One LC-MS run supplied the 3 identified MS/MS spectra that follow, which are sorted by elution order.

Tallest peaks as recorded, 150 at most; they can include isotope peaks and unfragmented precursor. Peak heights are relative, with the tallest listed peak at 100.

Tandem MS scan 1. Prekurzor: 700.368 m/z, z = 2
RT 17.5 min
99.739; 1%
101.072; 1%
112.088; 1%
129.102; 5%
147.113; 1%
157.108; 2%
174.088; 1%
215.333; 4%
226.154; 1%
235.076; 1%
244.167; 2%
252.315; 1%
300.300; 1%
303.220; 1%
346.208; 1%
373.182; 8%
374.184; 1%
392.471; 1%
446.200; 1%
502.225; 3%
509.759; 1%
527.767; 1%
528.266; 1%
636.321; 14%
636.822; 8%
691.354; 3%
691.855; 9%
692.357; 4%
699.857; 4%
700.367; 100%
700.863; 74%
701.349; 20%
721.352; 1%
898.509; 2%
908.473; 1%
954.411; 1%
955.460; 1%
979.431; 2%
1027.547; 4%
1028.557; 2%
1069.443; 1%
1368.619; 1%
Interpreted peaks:
y1: 147.113
y3: 346.208
y8: 898.509
y9: 1027.547
b3: 373.182
b4: 502.225
b9++: 527.767
y1-H2O: 129.102
precursor-NH3++: 691.855
precursor++: 700.367
imm. Q: 101.072
imm. R-NH3: 112.088
b3 M+1: 374.184
b9++ M+1: 528.266
precursor-NH3++ M+1: 692.357
precursor++ M+1: 700.863
y9 M+1: 1028.557
Putative peptide: RTDEPVRAEQAK - 0.90

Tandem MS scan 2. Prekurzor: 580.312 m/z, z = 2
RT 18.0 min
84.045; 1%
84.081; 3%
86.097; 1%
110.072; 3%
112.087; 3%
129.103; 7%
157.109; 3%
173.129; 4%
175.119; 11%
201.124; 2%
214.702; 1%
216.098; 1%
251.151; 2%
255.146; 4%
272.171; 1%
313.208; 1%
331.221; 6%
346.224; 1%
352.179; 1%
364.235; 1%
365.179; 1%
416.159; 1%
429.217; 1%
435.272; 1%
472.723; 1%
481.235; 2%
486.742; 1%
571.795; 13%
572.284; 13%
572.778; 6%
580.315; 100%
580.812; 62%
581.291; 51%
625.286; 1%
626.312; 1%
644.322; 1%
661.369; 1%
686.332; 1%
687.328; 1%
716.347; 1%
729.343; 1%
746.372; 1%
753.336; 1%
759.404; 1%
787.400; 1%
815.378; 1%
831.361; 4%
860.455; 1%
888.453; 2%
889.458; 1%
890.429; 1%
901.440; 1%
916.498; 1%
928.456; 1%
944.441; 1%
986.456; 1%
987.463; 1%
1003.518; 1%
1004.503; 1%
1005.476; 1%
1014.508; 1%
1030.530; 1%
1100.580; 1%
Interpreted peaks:
y1: 175.119
y2: 272.171
y9: 890.429
y10: 1003.518
b8: 787.400
b9: 888.453
y1-H2O: 157.109
y2-NH3: 255.146
a9: 860.455
precursor-NH3++: 571.795
precursor++: 580.315
internal TGG: 216.098
imm. Q-NH3: 84.045
imm. L/I: 86.097
imm. R-NH3: 112.087
precursor++ M+1: 580.812
b9 M+1: 889.458
Putative peptide: RLSSTGGQTPR - 0.99

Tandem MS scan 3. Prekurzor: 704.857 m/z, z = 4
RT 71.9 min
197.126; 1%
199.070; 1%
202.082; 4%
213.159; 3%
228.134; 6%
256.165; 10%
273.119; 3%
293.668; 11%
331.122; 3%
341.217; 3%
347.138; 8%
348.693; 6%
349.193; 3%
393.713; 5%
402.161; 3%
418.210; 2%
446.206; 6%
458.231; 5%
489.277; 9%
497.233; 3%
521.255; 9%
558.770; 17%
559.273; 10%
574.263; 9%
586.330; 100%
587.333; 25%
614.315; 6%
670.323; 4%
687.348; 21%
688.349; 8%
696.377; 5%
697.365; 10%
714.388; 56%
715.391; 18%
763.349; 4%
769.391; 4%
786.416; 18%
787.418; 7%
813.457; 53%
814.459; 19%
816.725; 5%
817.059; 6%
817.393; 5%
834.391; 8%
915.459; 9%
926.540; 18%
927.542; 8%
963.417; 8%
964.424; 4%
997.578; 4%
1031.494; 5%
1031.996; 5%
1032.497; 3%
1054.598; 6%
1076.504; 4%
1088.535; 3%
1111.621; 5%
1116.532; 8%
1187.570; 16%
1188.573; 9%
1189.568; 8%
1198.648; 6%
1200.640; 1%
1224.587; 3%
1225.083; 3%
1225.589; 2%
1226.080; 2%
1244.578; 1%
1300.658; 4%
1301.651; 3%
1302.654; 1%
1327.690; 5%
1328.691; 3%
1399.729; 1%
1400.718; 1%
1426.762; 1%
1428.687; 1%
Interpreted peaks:
y6: 763.349
y8: 963.417
y9: 1076.504
y17++: 1031.494
y21++: 1224.587
y21+++: 816.725
b3: 256.165
y10-NH3: 1187.570
y21+++ M+1: 817.059
y21+++ M+2: 817.393
y8 M+1: 964.424
y17++ M+1: 1031.996
y17++ M+2: 1032.497
y10-NH3 M+1: 1188.573
y10-NH3 M+2: 1189.568
y21++ M+1: 1225.083
y21++ M+2: 1225.589
Putative peptide: LAALASDISEDRLQEKIEAMAEQER - 0.90

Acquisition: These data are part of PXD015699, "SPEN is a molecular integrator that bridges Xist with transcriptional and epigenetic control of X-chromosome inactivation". Sample: Mus musculus. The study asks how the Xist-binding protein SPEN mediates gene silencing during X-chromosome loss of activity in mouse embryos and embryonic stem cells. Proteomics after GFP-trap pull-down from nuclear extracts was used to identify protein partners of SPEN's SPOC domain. Sample conditions: material: nuclear extract; extract: GFP-trap immunoprecipitate. Enzyme: trypsin. Note that the data were acquired on Q Exactive HF-X with HCD fragmentation.